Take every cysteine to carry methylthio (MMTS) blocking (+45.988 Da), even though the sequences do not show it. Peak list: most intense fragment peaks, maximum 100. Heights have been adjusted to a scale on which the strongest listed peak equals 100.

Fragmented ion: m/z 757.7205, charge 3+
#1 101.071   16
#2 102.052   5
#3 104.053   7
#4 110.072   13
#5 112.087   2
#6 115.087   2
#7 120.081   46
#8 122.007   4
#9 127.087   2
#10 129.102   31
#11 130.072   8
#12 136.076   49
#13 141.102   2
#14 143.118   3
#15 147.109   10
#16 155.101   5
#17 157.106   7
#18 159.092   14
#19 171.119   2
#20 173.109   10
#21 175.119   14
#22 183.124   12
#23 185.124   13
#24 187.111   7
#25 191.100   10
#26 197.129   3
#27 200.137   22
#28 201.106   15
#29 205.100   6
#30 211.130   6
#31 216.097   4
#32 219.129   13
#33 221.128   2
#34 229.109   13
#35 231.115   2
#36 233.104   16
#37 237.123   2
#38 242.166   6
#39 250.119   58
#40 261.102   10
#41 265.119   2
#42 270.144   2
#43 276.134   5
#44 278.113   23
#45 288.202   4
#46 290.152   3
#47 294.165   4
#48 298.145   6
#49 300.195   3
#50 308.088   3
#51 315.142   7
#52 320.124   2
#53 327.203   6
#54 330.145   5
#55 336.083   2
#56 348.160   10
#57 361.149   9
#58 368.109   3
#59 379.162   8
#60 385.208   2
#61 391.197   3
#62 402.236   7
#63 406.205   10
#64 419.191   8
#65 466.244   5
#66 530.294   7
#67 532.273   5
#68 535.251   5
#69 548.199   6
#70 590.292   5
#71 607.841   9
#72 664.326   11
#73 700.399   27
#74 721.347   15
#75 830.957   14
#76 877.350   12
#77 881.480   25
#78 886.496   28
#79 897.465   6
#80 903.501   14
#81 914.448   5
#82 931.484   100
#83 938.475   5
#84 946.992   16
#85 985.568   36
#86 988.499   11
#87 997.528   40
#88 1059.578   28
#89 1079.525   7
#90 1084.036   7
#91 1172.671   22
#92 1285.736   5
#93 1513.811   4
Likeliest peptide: NYTMTFNNLLKPISVEGSSR - secure
Modifications: none; Chemical formula: C99H159N27O32S; Bonds covered: 13 of 19; Protein's organism: Gallus gallus; Stretches of unproven order: N1-Y2, F6-N7, P12-I13, S14-V15, G17-S19
What each peak is: 104.053 M immonium, 112.087 R-NH3 immonium, 120.081 F immonium, 136.076 Y immonium, 175.119 y1, 237.123 YT-CO internal, 250.119 a2, 265.119 YT internal, 278.113 b2, 361.149 b3-H2O, 379.162 b3, 406.205 y4, 466.244 y9++, 530.294 y10++, 535.251 y5, 700.399 y13++, 721.347 y7, 830.957 y15++, 881.480 y16++, 914.448 y9-NH3, 931.484 y9, 938.475 y17-NH3++, 946.992 y17++, 997.528 y18++, 1059.578 y10, 1172.671 y11, 1285.736 y12

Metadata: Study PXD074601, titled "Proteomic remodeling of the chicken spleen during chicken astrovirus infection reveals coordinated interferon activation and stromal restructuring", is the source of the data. The sample material stems from Gallus gallus. Digestion was done with trypsin. MS instrument: Q Exactive.